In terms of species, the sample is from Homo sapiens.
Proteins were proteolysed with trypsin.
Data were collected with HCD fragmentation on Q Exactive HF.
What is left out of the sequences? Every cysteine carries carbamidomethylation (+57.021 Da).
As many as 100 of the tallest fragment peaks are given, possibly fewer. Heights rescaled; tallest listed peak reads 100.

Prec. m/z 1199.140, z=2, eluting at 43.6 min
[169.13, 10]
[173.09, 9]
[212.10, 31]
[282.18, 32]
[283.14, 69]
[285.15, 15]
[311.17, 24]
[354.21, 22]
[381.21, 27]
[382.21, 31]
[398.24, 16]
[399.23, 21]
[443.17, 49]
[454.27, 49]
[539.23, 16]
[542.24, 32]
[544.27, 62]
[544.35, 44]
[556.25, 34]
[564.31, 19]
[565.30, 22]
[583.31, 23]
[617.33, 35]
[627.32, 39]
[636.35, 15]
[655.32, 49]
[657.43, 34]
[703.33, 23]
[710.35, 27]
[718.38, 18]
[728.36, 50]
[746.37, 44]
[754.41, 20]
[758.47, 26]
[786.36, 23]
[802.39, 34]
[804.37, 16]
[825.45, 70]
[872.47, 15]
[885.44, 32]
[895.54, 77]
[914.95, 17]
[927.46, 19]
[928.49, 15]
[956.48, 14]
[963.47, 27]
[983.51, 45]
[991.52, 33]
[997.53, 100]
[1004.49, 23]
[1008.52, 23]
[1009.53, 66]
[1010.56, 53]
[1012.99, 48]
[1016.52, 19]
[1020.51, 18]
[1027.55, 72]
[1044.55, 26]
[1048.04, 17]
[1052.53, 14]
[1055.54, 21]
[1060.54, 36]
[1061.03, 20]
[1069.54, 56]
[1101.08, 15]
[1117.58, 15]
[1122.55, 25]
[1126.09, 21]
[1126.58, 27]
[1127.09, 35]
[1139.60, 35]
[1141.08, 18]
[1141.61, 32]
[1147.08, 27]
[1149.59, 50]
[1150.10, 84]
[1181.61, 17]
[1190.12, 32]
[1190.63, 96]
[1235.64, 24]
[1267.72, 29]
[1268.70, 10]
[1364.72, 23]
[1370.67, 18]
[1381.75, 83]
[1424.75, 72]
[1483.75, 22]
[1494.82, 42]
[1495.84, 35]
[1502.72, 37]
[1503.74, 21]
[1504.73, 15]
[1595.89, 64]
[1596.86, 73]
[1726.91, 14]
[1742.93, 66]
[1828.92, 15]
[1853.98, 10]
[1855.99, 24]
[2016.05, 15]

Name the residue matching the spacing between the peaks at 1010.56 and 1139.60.
The residue matching the gap of 129.04 is glutamate (E), residue mass 129.04.

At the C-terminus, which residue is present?
K (lysine).

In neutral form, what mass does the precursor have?
From (m/z − 1.00728) × 2 we get 2396.265 Da.

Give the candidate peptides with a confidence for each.
VPNACLFTINKEDHTLGNIIK
Certainty: very strong

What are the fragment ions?
- a2+, 169.13
- int PN, 212.10
- int PNA, 283.14
- int LGN, 285.15
- b3+, 311.17
- a4+, 354.21
- b4+, 382.21
- int LGNI, 398.24
- int PNAC, 443.17
- b5+, 542.24
- y5+, 544.35
- int PNACL, 556.25
- a6+, 627.32
- b6+, 655.32
- y6+, 657.43
- int PNACLF, 703.33
- y7+, 758.47
- b7+, 802.39
- b8-H2O+, 885.44
- y8+, 895.54
- b16++, 927.46
- b18-NH3++, 1004.49
- y17++, 1008.52
- y9+, 1010.56
- b18++, 1012.99
- b9+, 1016.52
- b19-H2O++, 1060.54
- b19-NH3++, 1061.03
- b19++, 1069.54
- y19++, 1101.08
- b20-NH3++, 1117.58
- b20++, 1126.09
- y10+, 1139.60
- y20-NH3++, 1141.08
- y20++, 1149.59
- y20++ isotope, 1150.10
- precursor-H2O++, 1190.12
- precursor-NH3++, 1190.63
- y11+, 1267.72
- y12-NH3+, 1364.72
- b12-NH3+, 1370.67
- y12+, 1381.75
- y13+, 1494.82
- b13+, 1502.72
- y14+, 1595.89
- y15+, 1742.93
- y16+, 1855.99
- y17+, 2016.05

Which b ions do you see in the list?
b3, b4, b5, b6, b7, b9, b13, b16, b18, b19 and b20.

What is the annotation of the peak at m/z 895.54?
You are looking at y8+ at m/z 895.54, which corresponds to the last 8 residues (HTLGNIIK), charge 1+.

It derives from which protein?
DNA-directed RNA polymerase II subunit RPB11-b2 (POLR2J3, Q9H1A7), residues 26 to 46 (other genes whose proteins hold it: 1).

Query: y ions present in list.
y5, y6, y7, y8, y9, y10, y11, y12, y13, y14, y15, y16, y17, y19 and y20.